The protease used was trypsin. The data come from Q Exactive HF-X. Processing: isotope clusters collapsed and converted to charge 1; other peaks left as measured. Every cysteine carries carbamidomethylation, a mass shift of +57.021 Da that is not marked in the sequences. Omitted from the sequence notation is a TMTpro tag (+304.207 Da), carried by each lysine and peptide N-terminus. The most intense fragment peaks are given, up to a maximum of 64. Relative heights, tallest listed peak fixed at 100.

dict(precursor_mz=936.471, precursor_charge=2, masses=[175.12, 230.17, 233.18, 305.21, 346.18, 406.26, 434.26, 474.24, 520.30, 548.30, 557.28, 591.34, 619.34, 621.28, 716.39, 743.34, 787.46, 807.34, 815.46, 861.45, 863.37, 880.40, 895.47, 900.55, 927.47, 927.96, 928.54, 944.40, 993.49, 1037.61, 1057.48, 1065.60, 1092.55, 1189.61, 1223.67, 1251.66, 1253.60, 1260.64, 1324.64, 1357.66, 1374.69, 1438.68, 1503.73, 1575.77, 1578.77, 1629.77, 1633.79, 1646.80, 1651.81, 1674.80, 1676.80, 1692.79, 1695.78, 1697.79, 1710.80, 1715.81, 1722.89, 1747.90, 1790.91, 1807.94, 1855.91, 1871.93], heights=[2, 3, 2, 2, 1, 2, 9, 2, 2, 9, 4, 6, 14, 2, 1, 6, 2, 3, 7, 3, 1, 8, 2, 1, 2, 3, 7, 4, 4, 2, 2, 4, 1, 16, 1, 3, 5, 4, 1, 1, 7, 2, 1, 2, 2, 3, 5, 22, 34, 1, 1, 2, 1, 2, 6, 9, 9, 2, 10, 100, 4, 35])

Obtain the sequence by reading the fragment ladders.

Precursor record: m/z 936.471 | charge 2+ | neutral mass 1870.927 Da.

y ions read from the C-terminal end; the starting point is water plus a proton (19.018):
y1 175.12: +156.10 = R
y? 346.18: +171.06 = maybe G + N; order not shown
y? 474.24: +128.06 = Q
y? 621.28: +147.04 = M(+15.99)
y? 807.34: +186.06 = maybe W, or A + D, or E + G; order not shown
y? 944.40: +137.06 = H
y? 1057.48: +113.08 = L/I
y? 1253.60: +196.12 = maybe P + V; order not shown
y? 1324.64: +71.04 = A
y? 1438.68: +114.04 = N
Gap from the last y ion to MH+: 433.25 = E with the terminal +304.21

Here is the b series, read from the N-terminus and starting from a proton (1.007):
b1 434.26: +433.25 = E with the terminal +304.21
b2 548.30: +114.04 = N
b3 619.34: +71.04 = A
b4 716.39: +97.05 = P
b5 815.46: +99.07 = V
b6 928.54: +113.08 = L/I
b7 1065.60: +137.06 = H
b? 1251.66: +186.06 = maybe W, or A + D, or E + G; order not shown

What the steps support is ENAPVLH<gap 186.06>M(ox)Q<gap 171.06>R; they leave the rest open. Mass does not tell L from I, so L stands for either.

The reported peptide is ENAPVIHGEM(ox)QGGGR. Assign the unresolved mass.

186.06 = GE (calculated 186.064)
171.06 = GGG (calculated 171.064)
Peptide mass: 1870.928 Da (calculated).

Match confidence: 99%
Interpreted peaks: 1871.93 [p], 1189.61 [y12-CH4SO], 619.34 [b3], 434.26 [b1], 548.30 [b2], 880.40 [y9-CH4SO], 815.46 [b5], 928.54 [b6], 1374.69 [y14-CH4SO], 591.34 [a3], 743.34 [y8-CH4SO], 1253.60 [y12], 1260.64 [y13-CH4SO], 993.49 [y10-CH4SO], 1065.60 [b7], 557.28 [y6-CH4SO], 944.40 [y9], 927.96 [p-NH3^2], 807.34 [y8], 1251.66 [b9], 787.46 [a5], 1438.68 [y14], 406.26 [a1], 520.30 [a2], 1037.61 [a7], 474.24 [y5], 305.21 [whole tag], 1057.48 [y10], 621.28 [y6], 175.12 [y1], 927.47 [p-H2O^2], 346.18 [y4], 900.55 [a6], 1324.64 [y13], 1223.67 [a9], 716.39 [b4], 1092.55 [y11-CH4SO]